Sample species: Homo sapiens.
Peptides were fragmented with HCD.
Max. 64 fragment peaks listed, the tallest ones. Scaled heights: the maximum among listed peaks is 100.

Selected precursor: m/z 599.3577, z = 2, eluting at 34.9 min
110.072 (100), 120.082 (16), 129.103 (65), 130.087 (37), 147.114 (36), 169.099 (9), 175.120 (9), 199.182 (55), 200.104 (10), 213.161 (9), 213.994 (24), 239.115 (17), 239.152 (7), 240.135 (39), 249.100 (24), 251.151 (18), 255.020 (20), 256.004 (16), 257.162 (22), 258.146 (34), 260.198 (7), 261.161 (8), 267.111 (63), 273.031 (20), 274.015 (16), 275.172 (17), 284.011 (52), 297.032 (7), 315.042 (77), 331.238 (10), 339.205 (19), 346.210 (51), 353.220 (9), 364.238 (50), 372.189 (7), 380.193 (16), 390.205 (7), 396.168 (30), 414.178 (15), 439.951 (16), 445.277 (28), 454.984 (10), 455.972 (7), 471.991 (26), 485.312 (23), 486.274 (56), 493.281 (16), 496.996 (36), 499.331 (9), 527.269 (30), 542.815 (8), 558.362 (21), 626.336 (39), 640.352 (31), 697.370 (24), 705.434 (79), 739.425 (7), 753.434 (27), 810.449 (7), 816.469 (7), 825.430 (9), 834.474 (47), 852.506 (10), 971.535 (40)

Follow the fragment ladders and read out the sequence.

In neutral form, the 2+ precursor at m/z 599.3577 has a mass of 1196.701 Da.

y ions: C-terminus first, starting mass water plus a proton (19.018):
y1 147.114: +128.096 = K
y2 275.172: +128.058 = Q
y3 346.210: +71.038 = A
y4 445.277: +99.067 = V
y5 558.362: +113.085 = L/I
y6 705.434: +147.072 = F
y7 834.474: +129.040 = E
y8 971.535: +137.061 = H
Remainder from the last y ion to MH+: 226.17 = perhaps L/I + L/I

The b ladder begins at 1.007 (a proton) and is read from the N-terminus:
b(n) 364.238: +363.231 = residues left unassigned
b(n) 493.281: +129.043 = E
b(n) 640.352: +147.071 = F
b(n) 753.434: +113.082 = L/I
b(n) 852.506: +99.072 = V
From: last b ion; to: whole peptide (MH+ - H2O); difference: 327.19 = residues left unassigned

Combined: [226.17 Da]HEFLVAQK. These steps give only the mass of each gap. Leu and Ile weigh the same, so both are written L.

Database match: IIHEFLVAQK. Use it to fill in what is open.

II accounts for the 226.17 gap (calc. 226.168).
Its calculated mass is 1196.692 Da, and the precursor gives 1196.701.

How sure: near certain
Peak annotations:
147.11	y1
275.17	y2
346.21	y3
445.28	y4
558.36	y5
705.43	y6
353.22	y6(2+)
834.47	y7
971.54	y8
486.27	y8(2+)
542.82	y9(2+)
364.24	b3
493.28	b4
640.35	b5
753.43	b6
852.51	b7
129.10	y1-H2O
130.09	y1-NH3
257.16	y2-H2O
258.15	y2-NH3
816.47	y7-H2O
199.18	a2
200.10	int AQ
213.16	int LV
239.12	int HE-CO
249.10	int HE-H2O
251.15	int IH
261.16	int FL
267.11	int HE
380.19	int IHE
390.21	int EFL
396.17	int HEF-H2O
414.18	int HEF
110.07	Imm-H
120.08	Imm-F